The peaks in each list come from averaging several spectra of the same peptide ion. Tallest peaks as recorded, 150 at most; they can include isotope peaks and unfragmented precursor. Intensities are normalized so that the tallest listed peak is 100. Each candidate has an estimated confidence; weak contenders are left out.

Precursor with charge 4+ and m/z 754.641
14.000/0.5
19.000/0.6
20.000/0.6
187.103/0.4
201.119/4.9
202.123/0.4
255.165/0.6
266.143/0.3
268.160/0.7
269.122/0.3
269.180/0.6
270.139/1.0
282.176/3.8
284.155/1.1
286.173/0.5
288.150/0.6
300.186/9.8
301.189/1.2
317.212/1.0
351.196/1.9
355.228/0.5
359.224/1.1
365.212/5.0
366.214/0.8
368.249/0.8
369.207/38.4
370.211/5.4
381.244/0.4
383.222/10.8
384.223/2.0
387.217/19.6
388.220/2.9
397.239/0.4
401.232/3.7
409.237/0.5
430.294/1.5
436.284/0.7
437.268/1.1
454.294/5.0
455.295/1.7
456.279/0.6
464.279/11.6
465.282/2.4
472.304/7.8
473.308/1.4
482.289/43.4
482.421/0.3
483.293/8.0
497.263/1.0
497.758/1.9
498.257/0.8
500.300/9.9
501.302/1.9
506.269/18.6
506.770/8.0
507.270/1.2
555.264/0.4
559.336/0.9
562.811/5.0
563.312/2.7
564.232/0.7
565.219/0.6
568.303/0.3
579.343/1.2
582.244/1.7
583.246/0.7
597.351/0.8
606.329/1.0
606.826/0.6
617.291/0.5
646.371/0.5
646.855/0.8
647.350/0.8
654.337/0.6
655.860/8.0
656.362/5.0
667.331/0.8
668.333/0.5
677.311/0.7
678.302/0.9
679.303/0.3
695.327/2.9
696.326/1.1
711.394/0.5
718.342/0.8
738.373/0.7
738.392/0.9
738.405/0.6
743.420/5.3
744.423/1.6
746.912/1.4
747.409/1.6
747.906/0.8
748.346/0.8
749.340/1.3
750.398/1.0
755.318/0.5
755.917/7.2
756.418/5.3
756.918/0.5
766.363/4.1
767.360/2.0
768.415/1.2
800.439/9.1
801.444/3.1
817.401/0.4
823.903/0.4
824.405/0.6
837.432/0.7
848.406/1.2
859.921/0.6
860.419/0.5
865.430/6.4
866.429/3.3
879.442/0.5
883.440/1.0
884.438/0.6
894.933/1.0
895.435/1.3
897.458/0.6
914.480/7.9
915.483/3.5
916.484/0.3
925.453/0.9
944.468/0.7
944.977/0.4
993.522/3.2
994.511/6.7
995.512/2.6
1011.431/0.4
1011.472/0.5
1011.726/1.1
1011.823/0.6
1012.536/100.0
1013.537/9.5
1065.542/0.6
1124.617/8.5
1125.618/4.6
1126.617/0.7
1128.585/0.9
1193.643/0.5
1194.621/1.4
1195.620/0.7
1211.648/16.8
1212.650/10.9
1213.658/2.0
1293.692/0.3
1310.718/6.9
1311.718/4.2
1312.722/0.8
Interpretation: VVGIDLGTTNSAVAAM[Oxidation]EGGKPTIVTNAEGAR (toss-up)
Ion assignments: 895.435 = y18++ iso1, 579.343 = b6-H2O+, 750.398 = y15++, 894.933 = y18++, 1128.585 = b12+, 718.342 = y7+, 597.351 = b6+, 944.468 = b20++, 824.405 = y16++ iso1, 617.291 = y6+, 817.401 = y8+, 944.977 = b20++ iso1, 823.903 = y16++

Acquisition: Species of origin: Zea mays. MS/MS fragmentation: CID.